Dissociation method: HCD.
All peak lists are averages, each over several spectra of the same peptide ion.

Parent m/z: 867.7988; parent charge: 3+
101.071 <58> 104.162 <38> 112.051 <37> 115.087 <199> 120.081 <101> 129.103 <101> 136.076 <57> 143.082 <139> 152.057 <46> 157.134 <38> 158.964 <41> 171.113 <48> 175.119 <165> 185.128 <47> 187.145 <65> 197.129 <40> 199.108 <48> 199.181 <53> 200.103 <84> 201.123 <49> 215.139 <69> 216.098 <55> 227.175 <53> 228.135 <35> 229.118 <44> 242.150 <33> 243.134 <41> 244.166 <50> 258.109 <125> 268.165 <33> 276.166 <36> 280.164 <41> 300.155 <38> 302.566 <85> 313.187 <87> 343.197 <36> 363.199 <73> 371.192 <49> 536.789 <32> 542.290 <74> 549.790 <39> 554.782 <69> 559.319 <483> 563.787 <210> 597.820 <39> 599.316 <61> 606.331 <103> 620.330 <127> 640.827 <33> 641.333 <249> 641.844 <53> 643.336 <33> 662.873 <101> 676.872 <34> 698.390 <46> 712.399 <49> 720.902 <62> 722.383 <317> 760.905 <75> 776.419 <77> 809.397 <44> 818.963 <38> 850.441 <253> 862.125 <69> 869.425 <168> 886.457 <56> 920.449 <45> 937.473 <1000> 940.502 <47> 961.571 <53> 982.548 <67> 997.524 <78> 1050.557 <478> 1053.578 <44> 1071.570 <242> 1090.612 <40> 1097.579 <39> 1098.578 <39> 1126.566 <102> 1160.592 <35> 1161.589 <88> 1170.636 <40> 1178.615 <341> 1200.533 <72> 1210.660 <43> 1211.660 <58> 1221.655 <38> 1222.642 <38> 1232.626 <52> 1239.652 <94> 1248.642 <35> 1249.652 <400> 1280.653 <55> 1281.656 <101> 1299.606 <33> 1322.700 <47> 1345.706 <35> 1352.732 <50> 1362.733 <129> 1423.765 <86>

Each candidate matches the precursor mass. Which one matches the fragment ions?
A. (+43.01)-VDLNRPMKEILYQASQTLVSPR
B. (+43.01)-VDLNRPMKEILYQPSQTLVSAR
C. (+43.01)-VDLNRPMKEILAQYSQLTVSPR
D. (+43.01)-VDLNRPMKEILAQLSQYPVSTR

Selected: D, (+43.01)-VDLNRPMKEILAQLSQYPVSTR.

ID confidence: secure
Annotated peaks:
175.119: y1 +R
276.166: y2 +T
363.199: y3 +S
559.319: y5 +PV
280.164: y5^2
722.383: y6 +Y
850.441: y7 +Q
937.473: y8 +S
1050.557: y9 +L
1178.615: y10 +Q
1249.652: y11 +A
1362.733: y12 +L
143.082: b1 +(+43.01)-V
258.109: b2 +D
371.192: b3 +L
641.333: b5 +NR
869.425: b7 +PM
997.524: b8 +K
1126.566: b9 +E
563.787: b9^2
1239.652: b10 +I
620.330: b10^2
1352.732: b11 +L
676.872: b11^2
1423.765: b12 +A
776.419: b13^2 +Q
940.502: b16^2 +LSQ
542.290: y5-NH3
920.449: y8-NH3
1161.589: y10-NH3
1232.626: y11-NH3
1345.706: y12-NH3
554.782: b9-H2O^2
115.087: a1
343.197: a3
1098.578: a9
1211.660: a10
862.125: prec-NH3^3
157.134: internal-LA-CO
185.128: internal-LA
197.129: internal-PV
199.181: internal-IL-CO
200.103: internal-AQ
201.123: internal-LS
215.139: internal-EI-CO
216.098: internal-SQ
227.175: internal-IL
228.135: internal-LN
229.118: internal-DL
242.150: internal-QL
243.134: internal-EI
313.187: internal-LAQ
599.316: internal-PMKEI
712.399: internal-PMKEIL
101.071: imm Q
136.076: imm Y